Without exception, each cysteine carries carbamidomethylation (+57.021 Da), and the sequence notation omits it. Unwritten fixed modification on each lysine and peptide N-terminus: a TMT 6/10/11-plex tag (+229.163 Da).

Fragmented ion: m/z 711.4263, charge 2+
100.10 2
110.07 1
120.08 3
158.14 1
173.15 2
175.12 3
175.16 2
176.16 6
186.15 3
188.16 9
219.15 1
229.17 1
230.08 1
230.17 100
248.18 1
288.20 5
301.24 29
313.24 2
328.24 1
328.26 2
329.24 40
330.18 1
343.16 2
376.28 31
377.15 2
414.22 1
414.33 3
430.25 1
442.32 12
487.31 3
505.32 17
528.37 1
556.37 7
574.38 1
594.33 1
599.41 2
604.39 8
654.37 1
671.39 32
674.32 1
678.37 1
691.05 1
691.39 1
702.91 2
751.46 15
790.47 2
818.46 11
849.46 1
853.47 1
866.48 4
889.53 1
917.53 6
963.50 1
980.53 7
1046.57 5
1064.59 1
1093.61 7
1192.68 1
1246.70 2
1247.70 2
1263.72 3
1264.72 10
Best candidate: VINDFVEK - 0.99
Mods: only the fixed ones
Formula: C60[13C]8H110N12[15N]2O18
Calculated mass: 1420.8332 Da
Precursor error: +3.4 ppm
Backbone bonds with an ion: 7 of 7
Precursor neutral mass: 1420.838 Da
Order taken from the database: none
Interpreted peaks:
mz,ion
376.28,y1
505.32,y2
604.39,y3
751.46,y4
866.48,y5
980.53,y6
1093.61,y7
329.24,b1
442.32,b2
556.37,b3
671.39,b4
818.46,b5
917.53,b6
1046.57,b7
487.31,y2-H2O
849.46,y5-NH3
963.50,y6-NH3
654.37,b4-NH3
301.24,a1
414.33,a2
528.37,a3
790.47,a5
889.53,a6
702.91,parent-NH3^2
230.08,internal ND
343.16,internal IND
377.15,internal NDF
120.08,imm F
230.17,whole tag

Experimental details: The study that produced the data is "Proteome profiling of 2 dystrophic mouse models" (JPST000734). The sample was obtained from Mus musculus. Sample conditions: strain: C57BL/6 background; material: tibialis anterior muscle; health: mixed: healthy and Duchenne muscular dystrophy models; multiplexed genotypes: wild type, mdx, mdx52 (3 mice each); fraction: IEF fraction 43. The protease here was trypsin. Acquired on Q Exactive with HCD.